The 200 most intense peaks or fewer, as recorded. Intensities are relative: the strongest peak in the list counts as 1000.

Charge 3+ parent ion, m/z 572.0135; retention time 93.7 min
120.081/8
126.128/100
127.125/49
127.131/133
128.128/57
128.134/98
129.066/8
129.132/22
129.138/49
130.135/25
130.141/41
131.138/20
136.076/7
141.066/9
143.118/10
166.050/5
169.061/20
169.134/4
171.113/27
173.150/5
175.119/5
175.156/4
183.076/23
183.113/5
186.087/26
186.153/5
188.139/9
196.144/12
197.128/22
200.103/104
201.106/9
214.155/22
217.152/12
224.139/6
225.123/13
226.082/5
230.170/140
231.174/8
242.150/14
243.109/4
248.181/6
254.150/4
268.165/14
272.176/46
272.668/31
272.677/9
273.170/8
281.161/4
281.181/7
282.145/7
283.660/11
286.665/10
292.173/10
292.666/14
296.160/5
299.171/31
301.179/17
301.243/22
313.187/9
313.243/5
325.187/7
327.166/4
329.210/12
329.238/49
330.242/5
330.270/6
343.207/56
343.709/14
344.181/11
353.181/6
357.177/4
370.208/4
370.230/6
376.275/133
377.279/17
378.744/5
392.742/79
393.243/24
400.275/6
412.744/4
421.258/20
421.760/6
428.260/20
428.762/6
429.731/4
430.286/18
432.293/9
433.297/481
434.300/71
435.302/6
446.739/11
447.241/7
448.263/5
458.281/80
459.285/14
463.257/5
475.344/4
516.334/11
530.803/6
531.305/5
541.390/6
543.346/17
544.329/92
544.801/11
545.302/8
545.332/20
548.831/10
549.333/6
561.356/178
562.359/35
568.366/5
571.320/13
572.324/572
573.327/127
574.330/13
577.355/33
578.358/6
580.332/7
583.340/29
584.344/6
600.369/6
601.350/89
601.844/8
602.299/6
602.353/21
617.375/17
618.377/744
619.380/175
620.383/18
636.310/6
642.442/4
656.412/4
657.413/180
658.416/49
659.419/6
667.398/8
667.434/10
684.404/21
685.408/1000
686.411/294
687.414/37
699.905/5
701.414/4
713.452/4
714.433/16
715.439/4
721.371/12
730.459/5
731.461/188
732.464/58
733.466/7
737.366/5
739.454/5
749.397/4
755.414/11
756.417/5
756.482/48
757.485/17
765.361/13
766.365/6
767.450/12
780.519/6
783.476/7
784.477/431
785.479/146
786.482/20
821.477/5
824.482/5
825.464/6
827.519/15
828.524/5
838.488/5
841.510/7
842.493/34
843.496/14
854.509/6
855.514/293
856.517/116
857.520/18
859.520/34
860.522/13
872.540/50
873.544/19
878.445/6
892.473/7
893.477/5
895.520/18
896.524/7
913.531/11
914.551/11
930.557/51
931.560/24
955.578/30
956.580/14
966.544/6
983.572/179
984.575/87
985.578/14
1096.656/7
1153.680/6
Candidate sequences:
1) [+229.1629]-VENLVAQLGQGK[+229.1629] (99%)
Chemical formula: C70[13C]8H134N18[15N]2O22 | Calculated monoisotopic mass: 1713.0191 Da | Mass error: -0.2 ppm | Intensity explained: 79% | Backbone bonds with an ion: 10 of 11 | From protein: Odorant-binding protein 44a, isoform A (Obp44a, Q7K084) | Protein's organism: Drosophila melanogaster | Order not shown by the fragments: N3-L4
Assignments: 376.275: y1 +K[+229.1629], 433.297: y2 +G, 217.152: y2++, 561.356: y3 +Q, 281.181: y3++, 618.377: y4 +G, 731.461: y5 +L, 859.520: y6 +Q, 930.557: y7 +A, 329.238: b1 +[+229.1629]-V, 458.281: b2 +E, 685.408: b4 +NL, 784.477: b5 +V, 855.514: b6 +A, 983.572: b7 +Q, 1096.656: b8 +L, 1153.680: b9 +G, 543.346: y3-H2O, 272.668: y3-NH3++, 600.369: y4-H2O, 601.350: y4-NH3, 301.179: y4-NH3++, 714.433: y5-NH3, 842.493: y6-NH3, 913.531: y7-NH3, 667.398: b4-H2O, 767.450: b5-NH3, 838.488: b6-NH3, 966.544: b7-NH3, 301.243: a1, 430.286: a2, 544.329: a3, 657.413: a4, 756.482: a5, 827.519: a6, 955.578: a7, 857.520: precursor++, 143.118: int. VA-CO, 171.113: int. VA, 186.087: int. GQ, 200.103: int. AQ, 214.155: int. QL-CO, 242.150: int. QL, 243.109: int. GQG, 299.171: int. VAQ, 313.187: int. AQL, 357.177: int. ENL, 370.208: int. AQLG, 230.170: cleaved tag, 126.128: reporter ion, 127.125: reporter ion, 127.131: reporter ion, 128.128: reporter ion, 128.134: reporter ion, 129.132: reporter ion, 129.138: reporter ion, 130.135: reporter ion, 130.141: reporter ion, 131.138: reporter ion, 201.106: int. AQ isotope, 231.174: cleaved tag isotope, 273.170: y3-NH3++ isotope, 330.242: b1 isotope, 377.279: y1 isotope, 434.300: y2 isotope, 435.302: y2 2nd isotope, 459.285: b2 isotope, 545.332: a3 isotope, 562.359: y3 isotope, 602.353: y4-NH3 isotope, 619.380: y4 isotope, 620.383: y4 2nd isotope, 658.416: a4 isotope, 659.419: a4 2nd isotope, 686.411: b4 isotope, 687.414: b4 2nd isotope, 715.439: y5-NH3 isotope, 732.464: y5 isotope, 733.466: y5 2nd isotope, 757.485: a5 isotope, 785.479: b5 isotope, 786.482: b5 2nd isotope, 828.524: a6 isotope, 843.496: y6-NH3 isotope, 856.517: b6 isotope, 860.522: y6 isotope, 931.560: y7 isotope, 956.580: a7 isotope, 984.575: b7 isotope, 985.578: b7 2nd isotope

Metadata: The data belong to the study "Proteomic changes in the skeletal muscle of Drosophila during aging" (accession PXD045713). Biological source: Drosophila melanogaster. Experimental condition: run type: fraction series; strain: w1118; material: thorax (skeletal muscle), male; mixed conditions: age 1 week and 8 weeks; fraction: 8. The peptides result from digestion with trypsin. Fragment spectra were generated by HCD and measured on Orbitrap Fusion.